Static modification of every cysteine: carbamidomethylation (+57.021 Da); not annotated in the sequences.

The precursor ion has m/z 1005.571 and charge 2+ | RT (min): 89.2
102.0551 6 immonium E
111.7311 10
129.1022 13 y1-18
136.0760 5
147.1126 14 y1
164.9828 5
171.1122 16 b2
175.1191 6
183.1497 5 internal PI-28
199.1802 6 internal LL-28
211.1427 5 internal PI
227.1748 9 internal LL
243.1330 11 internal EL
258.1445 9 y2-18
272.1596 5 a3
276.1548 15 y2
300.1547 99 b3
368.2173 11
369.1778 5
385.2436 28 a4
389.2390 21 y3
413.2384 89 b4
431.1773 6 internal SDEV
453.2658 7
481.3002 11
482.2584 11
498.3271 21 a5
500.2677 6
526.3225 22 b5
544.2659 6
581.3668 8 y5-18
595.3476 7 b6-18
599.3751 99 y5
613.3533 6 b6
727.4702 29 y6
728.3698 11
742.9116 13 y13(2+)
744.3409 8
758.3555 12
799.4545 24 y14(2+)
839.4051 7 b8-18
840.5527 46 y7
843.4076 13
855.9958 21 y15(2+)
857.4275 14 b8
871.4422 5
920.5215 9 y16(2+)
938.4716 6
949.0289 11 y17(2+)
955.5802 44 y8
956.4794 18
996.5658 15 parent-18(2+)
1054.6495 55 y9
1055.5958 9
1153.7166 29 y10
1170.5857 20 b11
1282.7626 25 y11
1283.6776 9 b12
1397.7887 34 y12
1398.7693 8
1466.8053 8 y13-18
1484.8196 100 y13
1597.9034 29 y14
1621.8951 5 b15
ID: IGELLSDEVVDLKPILEK - near certain, 99%
Elemental formula: C91H156N20O30; Calculated mass: 2009.1296 Da; Share of listed intensity explained: 86%; Measured neutral mass: 2009.127 Da

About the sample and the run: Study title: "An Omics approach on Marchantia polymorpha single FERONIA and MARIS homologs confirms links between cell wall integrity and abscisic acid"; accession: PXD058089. The sample was taken from Marchantia polymorpha. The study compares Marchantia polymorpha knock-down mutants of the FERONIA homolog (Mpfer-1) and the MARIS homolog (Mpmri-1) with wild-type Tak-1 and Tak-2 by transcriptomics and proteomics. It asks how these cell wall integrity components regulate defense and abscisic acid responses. Sample details: run type: fraction series; material: thallus with rhizoids; pooled conditions: Tak-1, Tak-2, Mpfer-1, Mpmri-1; extract: strong cation exchange fractionation; fraction: SCX fraction 8. Proteins were digested with trypsin. Fragmentation was carried out by HCD, with Q Exactive Plus as the instrument.